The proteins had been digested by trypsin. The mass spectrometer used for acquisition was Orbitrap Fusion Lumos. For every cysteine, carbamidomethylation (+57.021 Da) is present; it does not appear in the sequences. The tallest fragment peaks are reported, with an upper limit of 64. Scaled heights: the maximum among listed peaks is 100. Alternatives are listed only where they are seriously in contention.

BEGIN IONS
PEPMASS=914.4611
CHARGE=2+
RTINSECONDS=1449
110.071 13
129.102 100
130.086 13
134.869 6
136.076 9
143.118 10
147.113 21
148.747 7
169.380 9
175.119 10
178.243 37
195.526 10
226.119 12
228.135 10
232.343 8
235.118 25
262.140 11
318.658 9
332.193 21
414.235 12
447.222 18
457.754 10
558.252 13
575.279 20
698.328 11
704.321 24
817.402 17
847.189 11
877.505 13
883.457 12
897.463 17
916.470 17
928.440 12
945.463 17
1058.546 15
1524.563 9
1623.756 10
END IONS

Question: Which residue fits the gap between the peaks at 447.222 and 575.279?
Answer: The match is glutamine (Q): gap 128.057, residue mass 128.059.

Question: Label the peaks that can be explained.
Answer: 129.102 = y1-H2O | 130.086 = y1-NH3 | 143.118 = a2 | 147.113 = y1 | 332.193 = y3 | 414.235 = b4 | 447.222 = y4 | 558.252 = y5-NH3 | 575.279 = y5 | 704.321 = y6 | 817.402 = y7 | 883.457 = b8 | 928.440 = y8-NH3 | 945.463 = y8 | 1058.546 = y9

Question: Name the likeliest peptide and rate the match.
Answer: GIKDNQNIQIEQDGQK
Confidence in the match: 0.99

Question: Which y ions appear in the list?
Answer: y1, y3, y4, y5, y6, y7, y8 and y9.

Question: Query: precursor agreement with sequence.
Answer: Calculation gives m/z 914.4634, hence an error of -2.5 ppm.